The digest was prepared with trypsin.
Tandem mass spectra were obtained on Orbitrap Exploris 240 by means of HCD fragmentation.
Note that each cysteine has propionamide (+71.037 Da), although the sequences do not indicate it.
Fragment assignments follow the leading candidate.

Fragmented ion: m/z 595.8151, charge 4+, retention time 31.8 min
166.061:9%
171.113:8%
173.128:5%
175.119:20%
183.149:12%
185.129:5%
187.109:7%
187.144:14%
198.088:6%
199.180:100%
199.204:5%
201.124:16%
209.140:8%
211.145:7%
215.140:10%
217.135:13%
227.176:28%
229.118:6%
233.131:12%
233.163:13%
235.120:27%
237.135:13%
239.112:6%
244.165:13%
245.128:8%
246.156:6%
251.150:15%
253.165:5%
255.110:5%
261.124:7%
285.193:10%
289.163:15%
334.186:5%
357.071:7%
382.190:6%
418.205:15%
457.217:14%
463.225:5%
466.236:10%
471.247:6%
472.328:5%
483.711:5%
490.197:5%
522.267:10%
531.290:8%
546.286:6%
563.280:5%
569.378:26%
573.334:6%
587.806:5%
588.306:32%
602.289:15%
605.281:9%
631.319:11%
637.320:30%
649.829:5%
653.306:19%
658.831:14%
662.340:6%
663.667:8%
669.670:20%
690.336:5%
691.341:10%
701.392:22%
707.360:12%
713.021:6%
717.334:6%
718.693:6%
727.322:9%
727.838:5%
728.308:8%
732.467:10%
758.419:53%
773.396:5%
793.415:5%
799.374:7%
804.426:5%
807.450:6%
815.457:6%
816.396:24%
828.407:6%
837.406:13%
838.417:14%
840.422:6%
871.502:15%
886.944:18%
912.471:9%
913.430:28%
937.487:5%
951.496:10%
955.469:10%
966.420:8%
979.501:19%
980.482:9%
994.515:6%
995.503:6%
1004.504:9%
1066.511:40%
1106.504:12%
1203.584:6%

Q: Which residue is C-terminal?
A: Arginine [R].

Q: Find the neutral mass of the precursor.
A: Using (m/z − 1.00728) × 4, the mass is 2379.231 Da.

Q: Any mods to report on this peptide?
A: No, none to report.

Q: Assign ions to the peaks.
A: 175.119 -> y1, 289.163 -> y2, 418.205 -> y3, 531.290 -> y4, 588.306 -> y5, 701.392 -> y6, 979.501 -> y8, 1066.511 -> y9, 1203.584 -> y10, 602.289 -> y10(2+), 658.831 -> y11(2+), 837.406 -> y14(2+), 886.944 -> y15(2+), 955.469 -> y16(2+), 637.320 -> y16(3+), 669.670 -> y17(3+), 718.693 -> y18(3+), 227.176 -> b2, 522.267 -> b13(3+), 840.422 -> b14(2+), 649.829 -> y11-18(2+), 828.407 -> y14-18(2+), 995.503 -> y17-17(2+), 199.180 -> a2, 334.186 -> int. PHV, 382.190 -> int. FPH, 471.247 -> int. ELDL, 691.341 -> int. PHVELD

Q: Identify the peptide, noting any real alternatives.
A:
  LIFPHVELDLHSYDLGIENR, firm

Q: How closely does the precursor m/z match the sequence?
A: The calculated m/z comes out at 595.8129, for an error of +3.8 ppm.

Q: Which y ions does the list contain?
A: y1, y2, y3, y4, y5, y6, y8, y9, y10, y11, y14, y15, y16, y17 and y18.

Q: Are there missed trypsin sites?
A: Zero missed sites.

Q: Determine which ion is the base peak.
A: m/z 199.180 is due to a2, that is, the first 2 residues (LI), charge 1+, minus CO.